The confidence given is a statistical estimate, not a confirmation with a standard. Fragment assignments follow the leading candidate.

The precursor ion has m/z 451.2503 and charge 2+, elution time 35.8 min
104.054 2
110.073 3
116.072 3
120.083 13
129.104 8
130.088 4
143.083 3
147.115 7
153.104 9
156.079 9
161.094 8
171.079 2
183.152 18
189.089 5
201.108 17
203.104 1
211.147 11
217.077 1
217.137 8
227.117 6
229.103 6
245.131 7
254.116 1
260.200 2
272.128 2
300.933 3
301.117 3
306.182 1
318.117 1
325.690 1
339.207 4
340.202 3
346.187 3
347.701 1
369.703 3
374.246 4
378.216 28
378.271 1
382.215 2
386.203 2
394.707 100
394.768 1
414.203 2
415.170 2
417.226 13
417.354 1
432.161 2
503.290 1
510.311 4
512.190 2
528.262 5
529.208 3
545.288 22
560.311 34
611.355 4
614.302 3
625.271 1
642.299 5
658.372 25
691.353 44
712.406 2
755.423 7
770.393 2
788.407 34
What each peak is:
104.054 M immonium
129.104 y1-H2O
130.088 y1-NH3
147.115 y1
183.152 a2
201.108 internal PM-CO
211.147 b2
229.103 internal PM
260.200 y2
301.117 internal GEN
318.117 internal MGE
374.246 y3
394.707 y7 2+
414.203 internal GENL
415.170 internal PMGE
432.161 internal MGEN
503.290 y4
560.311 y5
614.302 a6
625.271 b6-NH3
642.299 b6
691.353 y6
770.393 y7-H2O
788.407 y7
Top candidate: IPMGENLK
ID confidence: 99%
Formula: C39H68N10O12S
Monoisotopic mass: 900.4739 Da
Precursor error: +13.5 ppm
Explained intensity: 58%
Bond coverage: 7 of 7
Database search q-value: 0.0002
Protein's organism: Carnobacterium divergens
Stretches of unproven order: none

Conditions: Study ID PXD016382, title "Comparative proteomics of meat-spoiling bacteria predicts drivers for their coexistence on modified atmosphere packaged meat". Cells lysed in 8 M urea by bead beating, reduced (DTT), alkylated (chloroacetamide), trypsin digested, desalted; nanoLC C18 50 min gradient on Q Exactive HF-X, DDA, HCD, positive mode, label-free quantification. Sample details: material: bacterial cells; medium: meat simulation medium; time: exponential growth phase. Digestion: trypsin. Recorded with HCD fragmentation (instrument: Q Exactive HF-X).